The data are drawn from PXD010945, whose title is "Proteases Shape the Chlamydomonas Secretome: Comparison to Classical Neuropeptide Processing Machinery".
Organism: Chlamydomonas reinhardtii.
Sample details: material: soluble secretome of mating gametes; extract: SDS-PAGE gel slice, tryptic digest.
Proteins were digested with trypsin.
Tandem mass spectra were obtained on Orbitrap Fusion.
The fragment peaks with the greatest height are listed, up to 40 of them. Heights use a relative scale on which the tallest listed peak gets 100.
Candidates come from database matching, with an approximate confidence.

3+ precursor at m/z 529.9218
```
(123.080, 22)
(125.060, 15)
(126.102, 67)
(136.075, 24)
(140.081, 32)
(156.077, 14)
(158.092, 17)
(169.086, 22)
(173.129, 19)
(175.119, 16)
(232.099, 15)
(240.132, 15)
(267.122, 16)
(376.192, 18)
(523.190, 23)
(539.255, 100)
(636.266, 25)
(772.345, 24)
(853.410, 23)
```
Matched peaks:
ion	m/z
y1 +R	175.119
y3 +SN	376.192
y4 +Y	539.255
y7 +NSL	853.410
b4	523.190
b5 +I	636.266
y1-NH3	158.092
Imm-Y	136.075
Leading candidate: LM[Oxidation]DM[Oxidation]IVNSLYSNR
Posterior probability: 99%
Lower-ranked matches: n/a
Mods: oxidation on M2 and oxidation on M4 | Theoretical neutral mass: 1586.7433 Da | Mass error: +0.2 ppm | Intensity explained: 49% | Bonds covered: 6 of 12 | Protein: Heat shock protein 90C (HSP90C, Q66T67) | Position in protein: 92-104